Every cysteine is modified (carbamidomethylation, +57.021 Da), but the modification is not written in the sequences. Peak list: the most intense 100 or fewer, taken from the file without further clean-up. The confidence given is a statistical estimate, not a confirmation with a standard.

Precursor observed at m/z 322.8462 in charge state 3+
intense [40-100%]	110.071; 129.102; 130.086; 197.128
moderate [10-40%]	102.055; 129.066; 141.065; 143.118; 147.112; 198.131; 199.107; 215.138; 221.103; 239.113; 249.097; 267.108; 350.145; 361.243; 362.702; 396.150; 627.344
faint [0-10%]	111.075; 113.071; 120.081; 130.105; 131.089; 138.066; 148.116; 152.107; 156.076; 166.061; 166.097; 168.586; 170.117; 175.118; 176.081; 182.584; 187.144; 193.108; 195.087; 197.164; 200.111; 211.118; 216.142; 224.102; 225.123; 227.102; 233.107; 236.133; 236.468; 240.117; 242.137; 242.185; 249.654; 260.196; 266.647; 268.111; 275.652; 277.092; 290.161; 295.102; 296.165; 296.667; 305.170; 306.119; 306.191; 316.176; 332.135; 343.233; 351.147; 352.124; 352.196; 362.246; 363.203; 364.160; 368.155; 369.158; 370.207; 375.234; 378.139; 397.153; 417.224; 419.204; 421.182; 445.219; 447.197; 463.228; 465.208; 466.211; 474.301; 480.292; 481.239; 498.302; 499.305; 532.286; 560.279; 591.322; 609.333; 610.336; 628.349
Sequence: ELPEHTLK - very strong
Modified residues: none
Chemical formula: C43H71N11O14
Theoretical neutral mass: 965.5182 Da
Intensity explained: 47%
Bonds covered: 6 of 7
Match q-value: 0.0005
Protein: Vitamin D-binding protein (Gc, P04276)
Location: 277-284
Protein's organism: Rattus norvegicus
Observed mass: 965.517 Da
Order not shown by the fragments: E1-L2
Peak annotations:
110.07 → imm. H
130.09 → y1-17
129.10 → y1-18
147.11 → y1
215.14 → a2
350.15 → int. EHT-18
362.70 → y6(2+)
361.24 → y3
102.06 → a1
627.34 → y5
364.16 → int. PEH
498.30 → y4
368.16 → int. EHT
465.21 → int. PEHT
260.20 → y2
480.29 → y4-18
305.17 → y5-18(2+)
609.33 → y5-18
363.20 → y6(2+) isotope
225.12 → b2-18
242.19 → y2-18
249.65 → y4(2+)
216.14 → a2 isotope
242.14 → y6(3+)
130.11 → y1-18 isotope
628.35 → y5 isotope
352.20 → int. HTL
499.31 → y4 isotope
131.09 → y1-17 isotope
148.12 → y1 isotope
481.24 → int. EHTL
362.25 → y3 isotope
343.23 → y3-18
369.16 → int. EHT isotope
111.08 → imm. H isotope
466.21 → int. PEHT isotope
351.15 → int. EHT-18 isotope
610.34 → y5-18 isotope

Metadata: The specimen is from Rattus norvegicus. Scent marks, urine or clitoral gland extracts diluted in 25 mM ammonium bicarbonate, in-solution trypsin digestion; nanoLC C18 (50 cm) 3-40% acetonitrile gradient, Q Exactive or Q Exactive HF, DDA top-10 HCD, label-free quantification. Experimental condition: method: nanoLC-MS/MS, data-dependent acquisition, label-free. Proteins were subjected to digestion with trypsin.